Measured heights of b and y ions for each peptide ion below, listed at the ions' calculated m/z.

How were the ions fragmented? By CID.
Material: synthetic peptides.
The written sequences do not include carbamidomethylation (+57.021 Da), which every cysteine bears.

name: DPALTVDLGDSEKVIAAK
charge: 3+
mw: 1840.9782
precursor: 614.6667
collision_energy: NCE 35
mz_values: [213.087, 284.124, 397.208, 423.258, 480.772, 498.256, 509.282, 565.824, 597.324, 623.338, 671.330, 672.872, 712.351, 723.396, 779.938, 815.457, 1017.557]
intensity_values: [20, 140, 120, 20, 30, 50, 30, 70, 30, 40, 10, 210, 10, 999, 390, 210, 10]
ion: ["b2", "b3", "b4", "y8++", "y9++", "b5", "y10++", "y11++", "b6", "y12++", "b13++", "y13++", "b7", "y14++", "y15++", "y16++", "y10"]

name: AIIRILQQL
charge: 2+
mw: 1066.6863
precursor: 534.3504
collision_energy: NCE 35
mz_values: [185.128, 260.160, 298.213, 388.219, 404.774, 442.290, 454.314, 468.803, 501.303, 567.398, 614.387, 680.482, 770.488, 808.540, 883.572, 936.599]
intensity_values: [20, 140, 10, 210, 90, 20, 90, 999, 40, 70, 40, 519, 30, 410, 50, 130]
ion: ["b2", "y2", "b3", "y3", "b7++", "y7++", "b4", "b8++", "y4", "b5", "y5", "b6", "y6", "b7", "y7", "b8"]

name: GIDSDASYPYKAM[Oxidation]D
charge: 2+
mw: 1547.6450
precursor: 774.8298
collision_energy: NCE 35
mz_values: [281.080, 352.117, 373.172, 452.199, 480.212, 488.199, 495.715, 531.234, 559.236, 599.275, 632.264, 634.793, 643.276, 646.268, 689.777, 708.311, 740.328, 746.319, 809.331, 903.392, 906.384, 990.424, 1061.461, 1069.447, 1176.488, 1197.542, 1263.520, 1268.579, 1378.547]
intensity_values: [20, 30, 10, 10, 60, 30, 40, 20, 60, 20, 20, 40, 40, 80, 60, 160, 999, 40, 280, 240, 30, 200, 80, 40, 30, 90, 20, 80, 10]
ion: ["y2", "y3", "b4", "y7++", "y4", "b5", "y8++", "y9++", "b6", "b11++", "y11++", "b12++", "y5", "b7", "y12++", "b13++", "y6", "y13++", "b8", "y7", "b9", "y8", "y9", "b10", "y10", "b11", "y11", "b12", "y12"]

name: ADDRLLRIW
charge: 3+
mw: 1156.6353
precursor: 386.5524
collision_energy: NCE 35
mz_values: [187.071, 205.097, 229.603, 286.145, 294.187, 318.181, 342.687, 350.729, 420.738, 428.779, 458.199, 474.282, 477.280, 486.293, 543.806, 571.283, 587.366]
intensity_values: [90, 50, 10, 30, 10, 20, 40, 20, 60, 60, 20, 100, 110, 739, 999, 20, 60]
ion: ["b2", "y1", "b4++", "b5++", "y4++", "y2", "b6++", "y5++", "b7++", "y6++", "b4", "y3", "b8++", "y7++", "y8++", "b5", "y4"]

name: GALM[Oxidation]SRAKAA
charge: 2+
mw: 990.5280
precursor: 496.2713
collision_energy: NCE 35
mz_values: [161.092, 242.150, 289.187, 302.182, 352.181, 360.224, 375.700, 389.185, 416.229, 432.242, 451.747, 467.761, 516.325, 603.357, 632.318, 703.356, 750.393, 831.451, 863.477]
intensity_values: [40, 100, 60, 10, 280, 70, 100, 100, 370, 579, 999, 230, 50, 230, 150, 340, 190, 200, 50]
ion: ["y2", "b3", "y3", "y6++", "b7++", "y4", "y7++", "b4", "b8++", "y8++", "b9++", "y9++", "y5", "y6", "b6", "b7", "y7", "b8", "y8"]

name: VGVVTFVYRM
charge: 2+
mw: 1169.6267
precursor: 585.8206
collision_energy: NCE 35
mz_values: [256.166, 306.159, 355.234, 456.282, 458.241, 469.223, 507.776, 511.295, 536.286, 568.291, 603.350, 702.419, 715.360, 816.407, 865.482, 915.476, 1014.544, 1021.583, 1071.566]
intensity_values: [120, 80, 130, 110, 30, 240, 60, 999, 20, 420, 90, 110, 350, 549, 60, 230, 30, 90, 20]
ion: ["b3", "y2", "b4", "b5", "y7++", "y3", "y8++", "b9++", "y9++", "y4", "b6", "b7", "y5", "y6", "b8", "y7", "y8", "b9", "y9"]

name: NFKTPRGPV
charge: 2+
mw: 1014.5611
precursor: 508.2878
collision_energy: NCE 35
mz_values: [214.634, 215.139, 262.119, 263.161, 272.160, 372.711, 377.732, 390.214, 401.222, 428.262, 449.748, 451.266, 491.261, 525.314, 626.362, 744.415, 754.457, 801.437, 898.489]
intensity_values: [13, 27, 133, 13, 27, 146, 293, 80, 27, 40, 200, 266, 333, 586, 999, 27, 480, 27, 27]
ion: ["y4++", "y2", "b2", "y5++", "y3", "b6++", "y7++", "b3", "b7++", "y4", "b8++", "y8++", "b4", "y5", "y6", "b6", "y7", "b7", "b8"]

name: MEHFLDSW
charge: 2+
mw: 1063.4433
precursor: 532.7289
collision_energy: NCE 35
mz_values: [205.097, 292.129, 387.168, 398.149, 402.687, 407.156, 430.684, 467.209, 520.240, 545.218, 658.302, 667.309, 773.329, 804.367, 860.361, 933.410]
intensity_values: [589, 360, 30, 60, 20, 90, 110, 50, 40, 60, 260, 50, 450, 40, 999, 20]
ion: ["y1", "y2", "b6++", "b3", "y6++", "y3", "b7++", "y7++", "y4", "b4", "b5", "y5", "b6", "y6", "b7", "y7"]

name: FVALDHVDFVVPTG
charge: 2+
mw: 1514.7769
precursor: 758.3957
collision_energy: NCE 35
mz_values: [274.140, 373.208, 572.295, 621.830, 670.356, 720.880, 897.446, 1044.515, 1143.583, 1242.652]
intensity_values: [350, 130, 10, 30, 30, 40, 20, 20, 280, 999]
ion: ["y3", "y4", "b10++", "b11++", "b12++", "b13++", "b8", "b9", "b10", "b11"]

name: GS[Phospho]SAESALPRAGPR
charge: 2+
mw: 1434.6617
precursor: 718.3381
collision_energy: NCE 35
mz_values: [272.172, 312.059, 329.193, 383.096, 400.230, 419.256, 462.772, 512.139, 518.727, 527.294, 554.245, 556.331, 562.812, 599.171, 606.328, 631.282, 653.384, 670.208, 689.827, 766.468, 783.292, 837.505, 880.345, 924.537, 1036.446, 1053.580, 1107.483, 1124.617, 1164.505, 1211.649]
intensity_values: [40, 50, 90, 100, 120, 80, 999, 50, 90, 320, 230, 60, 999, 20, 60, 80, 859, 739, 509, 220, 90, 50, 60, 50, 30, 10, 60, 30, 40, 10]
ion: ["y2", "b3", "y3", "b4", "y4", "y8++", "y9++", "b5", "b10++", "y10++", "b11++", "y5", "y11++", "b6", "y12++", "b13++", "y6", "b7", "y13++", "y7", "b8", "y8", "b9", "y9", "b10", "y10", "b11", "y11", "b12", "y12"]

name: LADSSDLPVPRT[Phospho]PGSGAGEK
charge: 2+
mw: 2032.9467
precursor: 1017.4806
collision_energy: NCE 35
mz_values: [333.177, 387.187, 404.214, 461.235, 474.219, 520.232, 548.267, 568.758, 589.246, 605.289, 618.293, 666.813, 702.330, 723.361, 787.367, 799.383, 824.391, 867.907, 879.907, 883.356, 898.452, 925.420, 995.504, 1039.457, 1136.510, 1151.605, 1235.578, 1332.631, 1445.715, 1486.694, 1573.726, 1701.784, 1887.848]
intensity_values: [10, 30, 20, 40, 10, 30, 80, 50, 140, 10, 10, 100, 999, 140, 20, 20, 30, 320, 10, 30, 200, 90, 20, 100, 380, 50, 400, 290, 110, 40, 10, 20, 20]
ion: ["y3", "b4", "y4", "y5", "b5", "y10++", "y6", "y11++", "b6", "y7", "y12++", "b12++", "b7", "y14++", "b15++", "b8", "y16++", "y17++", "b18++", "y9", "b9", "y18++", "b10", "y10", "y11", "b11", "y12", "y13", "y14", "b14", "b15", "b17", "b19"]

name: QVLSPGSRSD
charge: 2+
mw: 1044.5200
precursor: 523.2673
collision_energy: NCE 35
mz_values: [228.134, 309.646, 341.218, 353.162, 377.178, 409.704, 413.233, 428.250, 456.749, 464.210, 618.284, 705.316, 818.400]
intensity_values: [70, 180, 90, 120, 20, 70, 10, 100, 50, 10, 999, 300, 260]
ion: ["b2", "y6++", "b3", "y7++", "y3", "y8++", "b8++", "b4", "b9++", "y4", "y6", "y7", "y8"]

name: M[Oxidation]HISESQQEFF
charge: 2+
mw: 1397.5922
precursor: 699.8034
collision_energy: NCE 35
mz_values: [285.102, 313.155, 398.186, 415.179, 442.197, 479.208, 485.218, 543.730, 570.256, 614.260, 617.264, 626.286, 785.346, 829.351, 914.389, 957.409, 1001.421, 1086.452, 1233.521]
intensity_values: [20, 220, 40, 10, 30, 90, 40, 509, 70, 120, 999, 60, 50, 150, 10, 150, 20, 390, 30]
ion: ["b2", "y2", "b3", "b7++", "y3", "b8++", "b4", "b9++", "y4", "b5", "b10++", "y10++", "y6", "b7", "y7", "b8", "y8", "b9", "b10"]

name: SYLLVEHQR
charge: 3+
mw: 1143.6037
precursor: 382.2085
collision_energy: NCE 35
mz_values: [251.103, 334.677, 364.187, 391.219, 447.761, 529.293, 569.279, 668.347]
intensity_values: [130, 50, 30, 90, 999, 20, 10, 10]
ion: ["b2", "y5++", "b3", "y6++", "y7++", "y8++", "y4", "y5"]